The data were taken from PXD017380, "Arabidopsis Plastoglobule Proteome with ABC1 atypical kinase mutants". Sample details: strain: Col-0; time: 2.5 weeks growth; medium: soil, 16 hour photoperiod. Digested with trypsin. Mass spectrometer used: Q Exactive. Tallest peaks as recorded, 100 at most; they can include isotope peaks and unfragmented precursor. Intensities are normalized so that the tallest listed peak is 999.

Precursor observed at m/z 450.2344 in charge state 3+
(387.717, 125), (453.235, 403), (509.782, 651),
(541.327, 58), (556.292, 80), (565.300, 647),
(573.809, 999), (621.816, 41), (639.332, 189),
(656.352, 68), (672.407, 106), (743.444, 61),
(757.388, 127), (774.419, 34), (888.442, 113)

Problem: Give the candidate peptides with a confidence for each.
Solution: AMQLMTDNRIR
Chance of being right: 99%
Alternatives: none in contention

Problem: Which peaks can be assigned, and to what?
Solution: 573.809 (y9^2+); 509.782 (y8^2+); 565.300 (y9-17^2+); 453.235 (y7^2+); 639.332 (y10^2+); 757.388 (y6-17); 387.717 (y6^2+); 888.442 (y7-17); 656.352 (y5-17); 541.327 (y4-17); 774.419 (y6)

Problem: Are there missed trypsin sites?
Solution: 1, on the C-terminal side of R9.